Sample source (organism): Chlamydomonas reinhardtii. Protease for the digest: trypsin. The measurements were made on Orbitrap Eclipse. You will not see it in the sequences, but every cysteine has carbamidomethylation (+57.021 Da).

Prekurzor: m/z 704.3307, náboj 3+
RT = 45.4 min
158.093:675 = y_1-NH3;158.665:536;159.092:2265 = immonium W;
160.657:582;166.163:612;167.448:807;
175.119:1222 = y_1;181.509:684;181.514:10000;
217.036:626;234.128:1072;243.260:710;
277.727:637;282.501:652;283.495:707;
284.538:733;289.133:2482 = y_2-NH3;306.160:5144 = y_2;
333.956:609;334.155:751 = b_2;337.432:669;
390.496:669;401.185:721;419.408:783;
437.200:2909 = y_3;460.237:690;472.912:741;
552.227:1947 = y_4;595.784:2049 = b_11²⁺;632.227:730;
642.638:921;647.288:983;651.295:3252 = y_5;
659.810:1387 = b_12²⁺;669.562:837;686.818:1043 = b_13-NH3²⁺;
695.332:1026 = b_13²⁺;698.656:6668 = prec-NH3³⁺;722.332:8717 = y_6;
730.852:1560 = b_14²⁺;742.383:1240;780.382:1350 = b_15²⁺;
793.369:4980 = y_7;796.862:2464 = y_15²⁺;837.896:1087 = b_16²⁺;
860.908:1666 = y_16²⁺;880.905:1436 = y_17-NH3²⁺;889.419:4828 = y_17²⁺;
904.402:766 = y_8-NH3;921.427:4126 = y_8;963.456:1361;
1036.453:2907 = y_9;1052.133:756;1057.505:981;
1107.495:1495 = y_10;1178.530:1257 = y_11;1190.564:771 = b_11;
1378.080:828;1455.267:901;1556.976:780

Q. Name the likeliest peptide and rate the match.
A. WFGKGDKNAADQAAVDMMR - very strong, 99%